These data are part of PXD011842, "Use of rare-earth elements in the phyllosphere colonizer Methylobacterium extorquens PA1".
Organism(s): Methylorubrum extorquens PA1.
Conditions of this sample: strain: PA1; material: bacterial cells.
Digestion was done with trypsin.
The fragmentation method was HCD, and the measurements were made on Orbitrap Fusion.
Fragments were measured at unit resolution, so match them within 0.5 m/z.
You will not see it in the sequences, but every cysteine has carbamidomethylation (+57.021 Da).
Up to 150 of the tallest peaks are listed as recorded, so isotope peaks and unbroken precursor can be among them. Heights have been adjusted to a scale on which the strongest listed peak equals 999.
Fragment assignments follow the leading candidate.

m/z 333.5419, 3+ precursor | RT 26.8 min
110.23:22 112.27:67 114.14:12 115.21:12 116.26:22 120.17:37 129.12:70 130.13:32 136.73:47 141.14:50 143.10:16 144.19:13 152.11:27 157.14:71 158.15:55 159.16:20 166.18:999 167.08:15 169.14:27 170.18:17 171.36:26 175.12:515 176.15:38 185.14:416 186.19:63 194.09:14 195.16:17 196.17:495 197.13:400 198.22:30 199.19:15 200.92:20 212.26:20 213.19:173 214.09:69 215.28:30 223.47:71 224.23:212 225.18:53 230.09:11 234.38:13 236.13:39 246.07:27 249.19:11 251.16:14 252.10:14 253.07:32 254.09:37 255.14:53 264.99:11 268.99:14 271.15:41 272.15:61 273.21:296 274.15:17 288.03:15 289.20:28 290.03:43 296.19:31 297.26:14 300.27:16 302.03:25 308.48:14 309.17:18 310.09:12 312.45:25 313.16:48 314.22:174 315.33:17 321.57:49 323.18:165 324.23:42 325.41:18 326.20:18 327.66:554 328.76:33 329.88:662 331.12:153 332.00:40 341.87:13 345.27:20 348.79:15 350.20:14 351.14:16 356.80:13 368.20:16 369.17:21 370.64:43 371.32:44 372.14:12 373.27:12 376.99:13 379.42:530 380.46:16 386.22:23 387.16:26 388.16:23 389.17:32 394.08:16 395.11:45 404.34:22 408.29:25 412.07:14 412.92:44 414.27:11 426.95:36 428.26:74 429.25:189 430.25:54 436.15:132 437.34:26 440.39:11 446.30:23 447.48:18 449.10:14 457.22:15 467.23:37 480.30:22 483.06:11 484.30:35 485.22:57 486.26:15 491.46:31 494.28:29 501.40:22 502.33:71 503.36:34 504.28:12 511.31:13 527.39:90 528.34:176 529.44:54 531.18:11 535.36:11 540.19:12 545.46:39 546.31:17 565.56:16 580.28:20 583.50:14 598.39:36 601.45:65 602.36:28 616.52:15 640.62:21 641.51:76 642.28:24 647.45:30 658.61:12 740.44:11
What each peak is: 166.18 y2(2+), 175.12 y1, 273.21 y4(2+), 314.22 y2-NH3, 323.18 b3-H2O, 327.66 precursor-H2O(3+), 329.88 y5(2+), 379.42 y6(2+), 429.25 y3-NH3, 430.25 y3-NH3 isotope, 436.15 y7(2+) or b4-H2O, 446.30 y3, 527.39 y4-H2O, 528.34 y4-NH3, 529.44 y4-NH3 isotope
Match: QLVLVDRR (prob. 99%)
Mods: none
Elemental formula: C43H79N15O12
Calculated mass: 997.6033 Da
Mass error: +0.6 ppm
Intensity explained: 46%
Bond coverage: 6 of 7
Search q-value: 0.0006
From protein: Large ribosomal subunit protein uL2 (rplB, A9W4Q4)
Position in protein: 15-22
Taxon: Methylorubrum extorquens